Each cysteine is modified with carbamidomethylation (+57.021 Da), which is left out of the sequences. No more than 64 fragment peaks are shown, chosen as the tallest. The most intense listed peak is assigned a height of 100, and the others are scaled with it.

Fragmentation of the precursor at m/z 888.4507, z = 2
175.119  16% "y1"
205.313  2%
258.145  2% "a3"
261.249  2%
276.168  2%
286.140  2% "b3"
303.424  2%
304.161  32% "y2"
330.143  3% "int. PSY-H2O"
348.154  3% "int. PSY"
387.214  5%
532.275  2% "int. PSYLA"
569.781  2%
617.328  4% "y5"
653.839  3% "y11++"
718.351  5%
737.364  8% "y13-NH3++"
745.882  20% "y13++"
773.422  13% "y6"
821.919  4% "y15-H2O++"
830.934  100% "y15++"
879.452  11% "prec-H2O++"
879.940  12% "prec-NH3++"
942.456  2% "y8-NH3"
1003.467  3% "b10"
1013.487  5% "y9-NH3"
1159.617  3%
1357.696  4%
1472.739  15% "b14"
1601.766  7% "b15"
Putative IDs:
1) DGIPSYLAADRLAEER [90%]
Calculated mass: 1774.8850 Da
Mass error: +1.1 ppm
Backbone bonds with an ion: 7 of 15
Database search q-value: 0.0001
Protein: Leucine dehydrogenase (BATR1942_10345, A0ABM5LYN3)
Location: 327-342
Taxon: Bacillus atrophaeus

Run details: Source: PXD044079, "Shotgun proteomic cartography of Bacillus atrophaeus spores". Sample: Bacillus atrophaeus ATCC 9372. Sample conditions: strain: ATCC 9372; material: spores; extract: SDS-PAGE single band, trypsin digest. Proteolysis was carried out with trypsin. The mass spectrometer was Q Exactive HF.